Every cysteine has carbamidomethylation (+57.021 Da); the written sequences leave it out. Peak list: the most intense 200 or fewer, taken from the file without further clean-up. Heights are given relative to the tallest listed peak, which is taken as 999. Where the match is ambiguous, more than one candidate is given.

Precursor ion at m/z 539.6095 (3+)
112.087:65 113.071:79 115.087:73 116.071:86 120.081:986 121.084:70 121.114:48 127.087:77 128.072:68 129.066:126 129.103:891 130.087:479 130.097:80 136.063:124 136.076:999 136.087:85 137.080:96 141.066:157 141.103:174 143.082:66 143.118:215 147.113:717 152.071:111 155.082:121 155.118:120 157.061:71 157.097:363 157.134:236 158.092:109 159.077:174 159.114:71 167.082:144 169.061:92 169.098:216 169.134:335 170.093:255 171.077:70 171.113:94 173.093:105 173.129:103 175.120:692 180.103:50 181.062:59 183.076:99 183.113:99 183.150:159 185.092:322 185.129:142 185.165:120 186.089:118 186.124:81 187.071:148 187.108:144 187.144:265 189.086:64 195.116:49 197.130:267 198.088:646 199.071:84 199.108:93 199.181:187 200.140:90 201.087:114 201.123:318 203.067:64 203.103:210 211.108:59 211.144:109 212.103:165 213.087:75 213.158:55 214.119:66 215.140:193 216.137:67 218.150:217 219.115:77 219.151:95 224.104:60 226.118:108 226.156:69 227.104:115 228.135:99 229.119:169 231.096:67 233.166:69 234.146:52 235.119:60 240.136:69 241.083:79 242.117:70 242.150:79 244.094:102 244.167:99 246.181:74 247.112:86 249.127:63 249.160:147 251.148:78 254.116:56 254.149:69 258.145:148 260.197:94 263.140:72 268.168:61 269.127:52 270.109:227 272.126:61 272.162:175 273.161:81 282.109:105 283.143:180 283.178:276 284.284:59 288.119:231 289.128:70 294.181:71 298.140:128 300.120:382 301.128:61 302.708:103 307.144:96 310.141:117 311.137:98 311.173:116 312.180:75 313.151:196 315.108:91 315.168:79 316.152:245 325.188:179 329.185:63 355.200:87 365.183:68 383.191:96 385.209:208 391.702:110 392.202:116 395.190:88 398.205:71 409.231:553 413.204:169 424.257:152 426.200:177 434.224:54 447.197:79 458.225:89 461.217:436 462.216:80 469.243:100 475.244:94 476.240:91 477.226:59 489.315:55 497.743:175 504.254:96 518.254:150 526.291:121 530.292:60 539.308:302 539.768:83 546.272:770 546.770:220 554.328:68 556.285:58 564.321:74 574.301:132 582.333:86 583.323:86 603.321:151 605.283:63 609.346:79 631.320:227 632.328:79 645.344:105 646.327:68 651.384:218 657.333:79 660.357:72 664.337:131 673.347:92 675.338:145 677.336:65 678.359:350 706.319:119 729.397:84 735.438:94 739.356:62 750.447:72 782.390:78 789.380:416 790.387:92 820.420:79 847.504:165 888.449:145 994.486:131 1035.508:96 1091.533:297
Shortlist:
1) PSDILPPDHALPGCK - 0.99
PTMs: only the fixed ones
Share of listed intensity explained: 26%
Bond coverage: 11 of 14
From protein: Clustered mitochondria protein homolog (clu-1, P34466)
Position in protein: 177-191
Stretches of unproven order: P1-S2, P7-D8, P12-G13
Explained peaks: 129.103 y1-H2O | 130.087 y1-NH3 | 147.113 y1 | 157.097 a2 | 167.082 b2-H2O | 185.092 b2 | 268.168 int(LPG) | 272.126 a3 | 282.109 b3-H2O | 298.140 int(SDI-H2O) | 300.120 b3 | 307.144 y2 | 310.141 int(PPD) | 316.152 int(SDI) | 383.191 y7-NH3++ | 385.209 a4 | 391.702 y7++ | 395.190 b4-H2O | 413.204 b4 | 447.197 int(PPDH) | 461.217 y4 | 462.216 y4 13C | 497.743 y9++ | 526.291 b5 | 546.272 y10++ | 546.770 y10++ 13C | 574.301 y5 | 631.320 int(PPDHAL) | 632.328 int(PPDHAL) 13C | 645.344 y6 | 782.390 y7 | 994.486 y9 | 1091.533 y10

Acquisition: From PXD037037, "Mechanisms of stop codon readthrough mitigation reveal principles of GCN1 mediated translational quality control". The study's record names Caenorhabditis elegans and Homo sapiens. Cleaved with trypsin. Recorded with HCD fragmentation (instrument: Q Exactive HF).